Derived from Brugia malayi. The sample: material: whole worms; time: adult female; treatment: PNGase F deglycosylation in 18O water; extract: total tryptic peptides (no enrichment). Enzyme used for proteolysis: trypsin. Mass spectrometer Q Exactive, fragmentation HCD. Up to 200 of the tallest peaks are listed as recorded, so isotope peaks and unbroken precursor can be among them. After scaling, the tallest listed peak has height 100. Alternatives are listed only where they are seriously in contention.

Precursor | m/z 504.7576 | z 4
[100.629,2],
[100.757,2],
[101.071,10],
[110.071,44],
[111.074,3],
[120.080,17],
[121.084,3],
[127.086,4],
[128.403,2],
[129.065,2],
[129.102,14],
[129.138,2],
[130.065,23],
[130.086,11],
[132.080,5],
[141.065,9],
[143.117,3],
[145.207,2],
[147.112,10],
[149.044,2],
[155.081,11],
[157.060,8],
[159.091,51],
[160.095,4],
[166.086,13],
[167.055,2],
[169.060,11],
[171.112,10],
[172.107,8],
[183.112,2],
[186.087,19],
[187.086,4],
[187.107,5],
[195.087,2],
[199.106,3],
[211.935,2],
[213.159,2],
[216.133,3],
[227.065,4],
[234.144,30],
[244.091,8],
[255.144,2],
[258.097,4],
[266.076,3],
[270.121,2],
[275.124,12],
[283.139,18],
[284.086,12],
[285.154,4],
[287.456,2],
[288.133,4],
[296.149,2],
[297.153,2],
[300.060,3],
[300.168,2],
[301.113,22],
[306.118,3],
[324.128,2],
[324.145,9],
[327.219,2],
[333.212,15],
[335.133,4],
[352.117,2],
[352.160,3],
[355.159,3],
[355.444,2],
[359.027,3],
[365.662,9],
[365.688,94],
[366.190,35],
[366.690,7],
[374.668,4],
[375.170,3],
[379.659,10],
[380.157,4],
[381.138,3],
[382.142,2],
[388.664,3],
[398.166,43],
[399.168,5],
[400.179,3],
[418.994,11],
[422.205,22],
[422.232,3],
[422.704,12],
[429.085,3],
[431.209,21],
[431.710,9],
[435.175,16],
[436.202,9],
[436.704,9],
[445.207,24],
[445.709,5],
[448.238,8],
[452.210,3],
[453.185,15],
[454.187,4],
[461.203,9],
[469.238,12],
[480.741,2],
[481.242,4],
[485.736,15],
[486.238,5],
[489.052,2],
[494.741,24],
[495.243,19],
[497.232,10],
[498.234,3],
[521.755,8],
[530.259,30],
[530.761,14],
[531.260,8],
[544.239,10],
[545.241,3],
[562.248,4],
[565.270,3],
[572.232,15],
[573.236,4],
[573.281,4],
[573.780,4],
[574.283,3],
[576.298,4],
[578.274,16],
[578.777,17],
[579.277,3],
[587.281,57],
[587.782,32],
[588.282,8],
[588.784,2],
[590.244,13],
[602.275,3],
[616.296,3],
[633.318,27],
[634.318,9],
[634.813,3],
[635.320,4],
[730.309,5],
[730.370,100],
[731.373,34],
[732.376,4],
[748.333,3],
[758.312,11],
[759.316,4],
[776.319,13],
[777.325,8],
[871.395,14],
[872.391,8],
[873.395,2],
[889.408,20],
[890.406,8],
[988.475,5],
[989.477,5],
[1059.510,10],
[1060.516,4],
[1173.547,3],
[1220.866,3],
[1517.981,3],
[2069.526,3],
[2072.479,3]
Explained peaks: 147.11 = y1 +K, 234.14 = y2 +S, 333.21 = y3 +V, 448.24 = y4 +D, 576.30 = y5 +Q, 633.32 = y6 +G, 730.37 = y7 +P, 365.69 = y7++, 422.23 = y8++ +I, 453.19 = b3 +EWH, 590.24 = b4 +H, 776.32 = b5 +W, 388.66 = b5++, 889.41 = b6 +L, 445.21 = b6++, 988.48 = b7 +V, 494.74 = b7++, 1059.51 = b8 +A, 530.26 = b8++, 1173.55 = b9 +N, 587.28 = b9++, 129.10 = y1-H2O, 130.09 = y1-NH3, 216.13 = y2-H2O, 431.21 = y4-NH3, 616.30 = y6-NH3, 435.18 = b3-H2O, 572.23 = b4-H2O, 758.31 = b5-H2O, 379.66 = b5-H2O++, 871.40 = b6-H2O, 436.20 = b6-H2O++, 485.74 = b7-H2O++, 578.27 = b9-H2O++, 288.13 = a2, 562.25 = a4, 127.09 = int PG-CO, 143.12 = int VA-CO, 155.08 = int PG, 171.11 = int VA, 186.09 = int AN, 187.11 = int VS, 213.16 = int LV, 244.09 = int QD, 275.12 = int HH, 283.14 = int PGQ, 285.15 = int VAN, 296.15 = int WH-CO, 300.17 = int WL, 301.11 = int GQD, 324.15 = int WH, 398.17 = int PGQD, 400.18 = int GQDV, 461.20 = int WHH, 497.23 = int PGQDV, 574.28 = int HHWL, 101.07 = imm(Q), 110.07 = imm(H), 159.09 = imm(W), 111.07 = imm(H) isotope, 160.10 = imm(W) isotope, 366.19 = y7++ isotope, 366.69 = y7++ 2nd isotope, 380.16 = b5-H2O++ isotope, 399.17 = int PGQD isotope, 436.70 = b6-H2O++ isotope, 445.71 = b6++ isotope, 454.19 = b3 isotope, 486.24 = b7-H2O++ isotope, 495.24 = b7++ isotope, 498.23 = int PGQDV isotope, 530.76 = b8++ isotope, 531.26 = b8++ 2nd isotope, 573.24 = b4-H2O isotope, 578.78 = b9-H2O++ isotope, 579.28 = b9-H2O++ 2nd isotope, 587.78 = b9++ isotope, 588.28 = b9++ 2nd isotope, 588.78 = b9++ 3rd isotope, 634.32 = y6 isotope, 635.32 = y6 2nd isotope, 731.37 = y7 isotope, 732.38 = y7 2nd isotope, 759.32 = b5-H2O isotope, 777.33 = b5 isotope, 872.39 = b6-H2O isotope, 873.40 = b6-H2O 2nd isotope, 890.41 = b6 isotope, 989.48 = b7 isotope, 1060.52 = b8 isotope
Peptide: EWHHWLVANIPGQDVSK
Assignment confidence: confident, 99%
Formula: C93H134N26O25
Theoretical neutral mass: 2015.0013 Da
Error: -0.0 ppm
Intensity explained: 78%
Backbone bonds with an ion: 14 of 16
Protein match: Bm3952, isoform b (Bm1_41005, A0A0H5SCA5)
Order taken from the database: E1-H3